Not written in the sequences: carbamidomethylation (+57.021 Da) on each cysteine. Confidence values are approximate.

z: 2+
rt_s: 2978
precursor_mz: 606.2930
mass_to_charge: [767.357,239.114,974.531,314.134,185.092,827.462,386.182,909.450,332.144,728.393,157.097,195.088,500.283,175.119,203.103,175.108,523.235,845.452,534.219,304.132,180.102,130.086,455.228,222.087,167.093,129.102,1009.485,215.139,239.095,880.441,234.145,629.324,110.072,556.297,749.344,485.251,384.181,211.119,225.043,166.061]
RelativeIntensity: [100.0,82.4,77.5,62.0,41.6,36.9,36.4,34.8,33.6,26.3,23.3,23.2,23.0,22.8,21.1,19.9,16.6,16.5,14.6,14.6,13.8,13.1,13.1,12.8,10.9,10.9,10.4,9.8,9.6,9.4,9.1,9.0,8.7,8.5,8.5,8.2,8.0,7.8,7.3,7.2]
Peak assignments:
ion	m/z
y7	767.357
b3-H2O	314.134
b2-H2O	185.092
b3	332.144
b2	203.103
a2	175.108
y5	523.235
internal PFSSD	534.219
y1-NH3	130.086
y1-H2O	129.102
y9	1009.485
y8	880.441
y2	234.145
y7-H2O	749.344
y7(2+)	384.181
Proposed sequence: TTEIPFSSDSK
Match probability: 99%
Mods: none; Elemental formula: C52H82N12O21; Mass error: -0.2 ppm; Bonds covered: 5 of 10; Protein match: Calcium-transporting ATPase (A0A0F7SFB3); Organism: Phaffia rhodozyma; Precursor neutral mass: 1210.571 Da
Likely also present: THFVVEPIDR/2 at m/z 606.82, with y1 175.119, b2 239.114, b3 386.182, b4 485.251, y4 500.283, y5 629.324, y6 728.393, y7 827.462, y8 974.531

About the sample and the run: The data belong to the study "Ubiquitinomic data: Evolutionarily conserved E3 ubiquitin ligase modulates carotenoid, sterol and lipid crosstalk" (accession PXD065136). Species of origin: Phaffia rhodozyma. Sample details: strain: CBS 6938; genotype: wild type; material: cells; time: 12 h culture; extract: K-ε-GG ubiquitin remnant peptide enrichment. Digested with trypsin. Tandem mass spectra were obtained on Q Exactive HF-X by means of HCD fragmentation.